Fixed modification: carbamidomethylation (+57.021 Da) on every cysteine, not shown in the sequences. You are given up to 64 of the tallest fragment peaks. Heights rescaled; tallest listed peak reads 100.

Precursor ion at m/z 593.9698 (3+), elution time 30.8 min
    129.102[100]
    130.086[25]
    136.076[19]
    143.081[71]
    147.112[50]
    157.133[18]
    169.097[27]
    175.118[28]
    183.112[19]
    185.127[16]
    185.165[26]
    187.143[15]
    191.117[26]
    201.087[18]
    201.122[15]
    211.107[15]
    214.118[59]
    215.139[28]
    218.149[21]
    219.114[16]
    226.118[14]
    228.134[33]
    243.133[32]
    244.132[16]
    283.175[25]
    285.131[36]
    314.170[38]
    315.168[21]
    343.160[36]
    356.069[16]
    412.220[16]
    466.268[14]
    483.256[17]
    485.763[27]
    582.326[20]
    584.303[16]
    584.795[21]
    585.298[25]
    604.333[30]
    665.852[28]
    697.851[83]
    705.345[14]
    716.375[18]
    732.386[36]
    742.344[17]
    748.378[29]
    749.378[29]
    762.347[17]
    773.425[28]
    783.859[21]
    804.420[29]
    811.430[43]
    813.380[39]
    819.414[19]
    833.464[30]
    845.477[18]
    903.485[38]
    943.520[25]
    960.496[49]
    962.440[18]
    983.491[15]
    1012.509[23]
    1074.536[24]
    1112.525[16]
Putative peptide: AAAATPGKEAVAM[Oxidation]ETFAK [99%]
Molecular formula: C77H126N20O26S; Intensity explained: 47%; Backbone bonds with an ion: 13 of 17; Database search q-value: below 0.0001; Source protein: T-complex protein 1 subunit beta (A0A7M7LNN9); Location: 423-440; Neutral mass: 1778.888 Da
Annotation: 129.10 -> y1-H2O; 130.09 -> y1-NH3; 143.08 -> b2; 147.11 -> y1; 183.11 -> y3 2+; 201.12 -> y2-NH3; 214.12 -> b3; 218.15 -> y2; 283.18 -> int(PGK); 315.17 -> int(GKE); 412.22 -> int(PGKE); 466.27 -> y4; 483.26 -> b6; 582.33 -> int(PGKEAV); 584.30 -> b13-H2O 2+; 584.80 -> b13-NH3 2+; 585.30 -> b13-NH3 2+ isotope; 665.85 -> y13-CH4SO 2+; 697.85 -> y13 2+; 716.38 -> y14-CH4SO 2+; 742.34 -> y6; 748.38 -> y14 2+; 749.38 -> y7-CH4SO; 813.38 -> y7; 819.41 -> y16 2+; 983.49 -> y9; 1112.53 -> y10
Looks chimeric with: LNDLQTQVEK (2+, m/z 594.32): 228.13 -> b2; 343.16 -> b3; 604.33 -> y5; 732.39 -> y6; 960.50 -> y8; 1074.54 -> y9

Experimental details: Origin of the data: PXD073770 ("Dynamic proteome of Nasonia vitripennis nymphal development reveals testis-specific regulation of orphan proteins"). The sample under study is from Nasonia vitripennis. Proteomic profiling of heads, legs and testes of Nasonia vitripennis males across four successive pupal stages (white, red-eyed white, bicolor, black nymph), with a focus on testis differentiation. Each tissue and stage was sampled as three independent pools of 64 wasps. The digest was prepared with trypsin. Mass spectrometer used: Q Exactive HF.